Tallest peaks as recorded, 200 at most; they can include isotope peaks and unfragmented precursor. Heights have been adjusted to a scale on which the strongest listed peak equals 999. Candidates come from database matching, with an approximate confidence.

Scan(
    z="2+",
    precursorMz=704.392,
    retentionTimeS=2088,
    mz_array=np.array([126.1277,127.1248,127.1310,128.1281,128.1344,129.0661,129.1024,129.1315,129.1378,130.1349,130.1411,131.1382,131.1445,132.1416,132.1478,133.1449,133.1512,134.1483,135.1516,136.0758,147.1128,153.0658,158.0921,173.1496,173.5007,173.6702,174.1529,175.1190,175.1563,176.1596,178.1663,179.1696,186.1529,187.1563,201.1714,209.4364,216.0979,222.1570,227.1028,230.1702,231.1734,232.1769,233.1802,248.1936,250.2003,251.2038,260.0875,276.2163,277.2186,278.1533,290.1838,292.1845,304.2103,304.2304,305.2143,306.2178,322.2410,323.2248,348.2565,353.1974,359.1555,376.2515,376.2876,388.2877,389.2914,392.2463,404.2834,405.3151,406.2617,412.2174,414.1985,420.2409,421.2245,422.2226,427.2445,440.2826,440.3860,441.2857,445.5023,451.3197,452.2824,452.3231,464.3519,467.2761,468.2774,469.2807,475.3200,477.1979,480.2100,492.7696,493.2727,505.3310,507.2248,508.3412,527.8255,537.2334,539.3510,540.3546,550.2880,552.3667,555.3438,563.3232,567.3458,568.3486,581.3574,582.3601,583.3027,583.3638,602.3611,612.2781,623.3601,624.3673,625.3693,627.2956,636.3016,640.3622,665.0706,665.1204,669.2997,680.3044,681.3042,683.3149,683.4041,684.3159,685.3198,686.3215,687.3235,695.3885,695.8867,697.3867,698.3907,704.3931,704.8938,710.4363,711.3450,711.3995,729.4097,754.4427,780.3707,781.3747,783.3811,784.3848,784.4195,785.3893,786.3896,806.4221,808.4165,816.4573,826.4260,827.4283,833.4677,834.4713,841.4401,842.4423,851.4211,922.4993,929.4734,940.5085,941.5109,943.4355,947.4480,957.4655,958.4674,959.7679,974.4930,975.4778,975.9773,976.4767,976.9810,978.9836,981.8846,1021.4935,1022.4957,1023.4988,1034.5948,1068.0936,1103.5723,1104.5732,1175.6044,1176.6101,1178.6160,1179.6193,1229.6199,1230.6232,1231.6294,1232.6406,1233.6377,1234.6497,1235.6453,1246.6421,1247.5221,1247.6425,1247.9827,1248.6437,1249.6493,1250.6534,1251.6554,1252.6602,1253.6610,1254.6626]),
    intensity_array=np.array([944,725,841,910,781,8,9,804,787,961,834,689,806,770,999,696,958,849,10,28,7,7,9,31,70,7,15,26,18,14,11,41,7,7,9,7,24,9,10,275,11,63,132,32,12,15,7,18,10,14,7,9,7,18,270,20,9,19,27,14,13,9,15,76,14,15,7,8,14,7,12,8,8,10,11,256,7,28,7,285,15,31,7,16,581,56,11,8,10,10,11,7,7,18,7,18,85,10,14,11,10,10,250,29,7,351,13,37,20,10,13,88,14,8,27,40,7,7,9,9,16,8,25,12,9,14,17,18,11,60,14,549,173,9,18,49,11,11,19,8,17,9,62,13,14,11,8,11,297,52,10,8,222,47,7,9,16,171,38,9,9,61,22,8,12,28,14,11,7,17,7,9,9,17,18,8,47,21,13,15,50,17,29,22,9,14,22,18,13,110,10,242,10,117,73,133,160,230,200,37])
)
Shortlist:
- (+304.21)-YVGSDMK(+304.21) [confident]
Formula: C50[13C]14H104N10[15N]4O18S
Calculated mass: 1406.7725 Da
Intensity explained: 83%
Backbone bonds with an ion: 6 of 6
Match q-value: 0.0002
Source protein: Prolow-density lipoprotein receptor-related protein 1 (Lrp1, G3V928)
Location: 2449-2455
Protein's organism: Rattus norvegicus
Observed mass: 1406.769 Da
Residues the ladder does not order: none
Peak labels:
y1: 451.3197
y2: 582.3601
y3: 697.3867
y4: 784.4195
y5: 841.4401
y5++: 421.2245
y6: 940.5085
b1: 468.2774
b2: 567.3458
b3: 624.3673
b4: 711.3995
b5: 826.4260
b6: 957.4655
y5-H2O++: 412.2174
y6-H2O: 922.4993
b5-H2O: 808.4165
a1: 440.2826
a2: 539.3510
a4: 683.4041
a6: 929.4734
prec-H2O++: 695.3885
prec++: 704.3931
int. GSD: 260.0875
int. VGSD: 359.1555
imm Y: 136.0758
tag ion: 305.2143
reporter ion: 126.1277
reporter ion: 127.1248
reporter ion: 127.1310
reporter ion: 128.1281
reporter ion: 128.1344
reporter ion: 129.1315
reporter ion: 129.1378
reporter ion: 130.1349
reporter ion: 130.1411
reporter ion: 131.1382
reporter ion: 131.1445
reporter ion: 132.1416
reporter ion: 132.1478
reporter ion: 133.1449
reporter ion: 133.1512
reporter ion: 134.1483
reporter ion: 135.1516
tag ion isotope: 306.2178
a1 isotope: 441.2857
y1 isotope: 452.3231
b1 isotope: 469.2807
a2 isotope: 540.3546
b2 isotope: 568.3486
y2 isotope: 583.3638
b3 isotope: 625.3693
prec-H2O++ isotope: 695.8867
y3 isotope: 698.3907
prec++ isotope: 704.8938
b5 isotope: 827.4283
y5 isotope: 842.4423
y6 isotope: 941.5109
b6 isotope: 958.4674

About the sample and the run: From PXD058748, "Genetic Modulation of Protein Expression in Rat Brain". The sample comes from Rattus norvegicus. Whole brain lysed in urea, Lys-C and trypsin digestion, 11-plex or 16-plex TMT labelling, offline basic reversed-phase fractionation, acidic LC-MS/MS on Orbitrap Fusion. Experimental condition: material: whole brain. The proteins were cleaved with trypsin. Recorded with HCD fragmentation (instrument: Orbitrap Fusion).